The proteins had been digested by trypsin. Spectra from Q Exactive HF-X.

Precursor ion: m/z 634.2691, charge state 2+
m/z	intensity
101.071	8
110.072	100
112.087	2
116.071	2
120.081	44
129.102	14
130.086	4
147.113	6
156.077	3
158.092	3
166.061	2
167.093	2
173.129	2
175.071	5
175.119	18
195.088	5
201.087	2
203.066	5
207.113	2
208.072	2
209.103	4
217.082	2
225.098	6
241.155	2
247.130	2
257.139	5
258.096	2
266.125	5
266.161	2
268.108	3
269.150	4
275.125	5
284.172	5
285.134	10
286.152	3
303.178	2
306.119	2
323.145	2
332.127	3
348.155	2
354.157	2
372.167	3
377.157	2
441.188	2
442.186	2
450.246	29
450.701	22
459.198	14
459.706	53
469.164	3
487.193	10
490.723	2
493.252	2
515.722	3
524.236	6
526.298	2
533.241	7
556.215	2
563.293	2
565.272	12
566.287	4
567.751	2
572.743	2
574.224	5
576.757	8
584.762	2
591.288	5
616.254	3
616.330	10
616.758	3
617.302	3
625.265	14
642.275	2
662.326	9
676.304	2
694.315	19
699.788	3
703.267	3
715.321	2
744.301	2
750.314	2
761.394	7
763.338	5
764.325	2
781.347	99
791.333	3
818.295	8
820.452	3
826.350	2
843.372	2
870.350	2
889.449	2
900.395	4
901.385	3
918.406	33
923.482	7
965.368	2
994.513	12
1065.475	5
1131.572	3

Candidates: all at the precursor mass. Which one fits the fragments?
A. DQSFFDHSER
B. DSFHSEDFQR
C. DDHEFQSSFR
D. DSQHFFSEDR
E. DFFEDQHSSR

B: DSFHSEDFQR. Looking at matched b and y ions, we get 3 for A, 17 for B, 2 for C, 5 for D and 2 for E.

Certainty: 0.99
Peak labels:
ion	m/z
immonium Q	101.071
immonium H	110.072
immonium R-NH3	112.087
immonium F	120.081
y1-NH3	158.092
a2	175.071
y1	175.119
b2	203.066
int SE	217.082
int HS	225.098
int FH-CO	257.139
int FH	285.134
y2-NH3	286.152
y2	303.178
b3-H2O	332.127
int SFH-H2O	354.157
int SFH	372.167
y3	450.246
y7-H2O^2	450.701
a4	459.198
y7^2	459.706
int HSED	469.164
b4	487.193
y8-H2O^2	524.236
y8^2	533.241
b5-H2O	556.215
y4	565.272
y9-H2O^2	567.751
b5	574.224
y9^2	576.757
precursor-H2O^2	625.265
y5-H2O	676.304
y5	694.315
b6	703.267
y6-H2O	763.338
y6-NH3	764.325
y6	781.347
b7	818.295
y7-H2O	900.395
y7-NH3	901.385
y7	918.406
b8	965.368
y8	1065.475